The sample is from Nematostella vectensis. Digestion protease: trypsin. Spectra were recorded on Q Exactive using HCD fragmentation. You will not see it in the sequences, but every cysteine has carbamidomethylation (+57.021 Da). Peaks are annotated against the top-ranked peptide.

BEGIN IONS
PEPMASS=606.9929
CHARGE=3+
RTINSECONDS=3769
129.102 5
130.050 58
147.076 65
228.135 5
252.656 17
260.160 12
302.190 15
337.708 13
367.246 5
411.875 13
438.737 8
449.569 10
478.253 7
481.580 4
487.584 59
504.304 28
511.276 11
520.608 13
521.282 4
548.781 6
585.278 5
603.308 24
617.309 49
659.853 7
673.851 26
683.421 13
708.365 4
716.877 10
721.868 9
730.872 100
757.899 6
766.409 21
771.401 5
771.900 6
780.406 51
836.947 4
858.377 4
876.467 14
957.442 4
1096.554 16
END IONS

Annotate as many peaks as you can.
147.076: y1
260.160: y2
367.246: b3
504.304: b4
252.656: b4++
302.190: b5++
337.708: b6++
876.467: b8
438.737: b8++
1096.554: b10
548.781: b10++
617.309: b11++
673.851: b12++
730.872: b13++
780.406: b14++
836.947: b15++
130.050: y1-NH3
721.868: b13-H2O++
771.401: b14-H2O++
771.900: b14-NH3++
228.135: internal-LN

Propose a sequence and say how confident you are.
{"RPIHVASDYGHLNVIQ": "99%"}

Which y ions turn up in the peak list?
y1 and y2.

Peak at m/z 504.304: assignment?
The peak at m/z 504.304 comes from b4, that is, the first 4 residues (RPIH), charge 1+.

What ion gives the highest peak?
m/z 730.872: b13++, the first 13 residues (RPIHVASDYGHLN), charge 2+.

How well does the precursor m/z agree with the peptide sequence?
Calculation gives m/z 606.9918, hence an error of +1.8 ppm.